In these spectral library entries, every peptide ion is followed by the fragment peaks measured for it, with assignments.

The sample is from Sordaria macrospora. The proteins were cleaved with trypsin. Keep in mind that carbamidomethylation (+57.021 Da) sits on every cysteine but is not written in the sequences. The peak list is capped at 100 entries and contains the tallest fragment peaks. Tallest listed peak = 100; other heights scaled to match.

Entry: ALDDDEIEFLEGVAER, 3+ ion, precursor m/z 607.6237
126.4723 = 1,
129.1022 = 2,
136.0761 = 2,
157.1336 = 20 = a2,
158.0934 = 1 = y1-NH3,
175.1188 = 19 = y1,
185.1283 = 9 = b2,
201.0871 = 3 = internal AE,
215.1397 = 5 = internal EI-CO,
231.0618 = 5 = internal DD,
233.1641 = 9 = internal FL-CO,
240.1346 = 1,
243.1330 = 8 = internal EI,
245.0765 = 7 = internal DE,
249.1236 = 2 = internal EF-CO,
261.1600 = 4 = internal FL,
269.1254 = 3,
277.1195 = 1 = internal EF,
300.1546 = 6 = b3,
304.1627 = 9 = y2,
342.0953 = 1 = internal DDE-H2O,
346.0881 = 7 = internal DDD,
354.1651 = 1,
357.1787 = 1 = internal EGVA,
358.1709 = 7 = y3-NH3,
360.1041 = 5 = internal DDE,
372.1880 = 1,
375.1982 = 28 = y3,
390.2014 = 3 = internal IEF,
415.1831 = 2 = b4,
429.1973 = 1,
439.1095 = 1,
443.2299 = 1,
447.1429 = 1,
457.1226 = 2,
459.1724 = 2 = internal LDDD,
473.1877 = 4 = internal DDEI,
474.2654 = 9 = y4,
475.1320 = 9 = internal DDDE,
487.2043 = 2 = internal DEIE,
501.2414 = 1,
512.2008 = 2 = b5-H2O,
514.2591 = 1 = y5-NH3,
516.3776 = 1,
526.2144 = 1,
528.1517 = 1,
530.2089 = 4 = b5,
531.2881 = 92 = y5,
544.2241 = 1,
546.1636 = 3,
570.2012 = 2,
573.2616 = 4,
588.2135 = 5,
602.2349 = 2,
614.2371 = 2,
623.2288 = 1,
631.2578 = 1 = a6,
634.2567 = 1,
641.2400 = 7 = b6-H2O,
642.3234 = 11 = y6-H2O,
643.3080 = 2 = y6-NH3,
659.2526 = 14 = b6,
660.3314 = 100 = y6,
679.3157 = 2,
694.3278 = 3,
701.2988 = 1,
717.2534 = 4,
727.3070 = 2,
737.3900 = 1,
744.3367 = 1 = a7,
754.3210 = 2 = b7-H2O,
770.2808 = 3,
772.3370 = 7 = b7,
773.4156 = 32 = y7,
788.2905 = 7,
846.3138 = 1,
864.3297 = 2,
883.3657 = 2 = b8-H2O,
901.3812 = 17 = b8,
917.3604 = 1,
920.4826 = 27 = y8,
921.4744 = 2,
935.3573 = 6,
977.4125 = 2,
1030.4401 = 2 = b9-H2O,
1031.4966 = 2,
1048.4380 = 9 = b9,
1049.5248 = 21 = y9,
1162.5997 = 4 = y10,
1242.3062 = 1
Confidence in the match: almost certain, 99%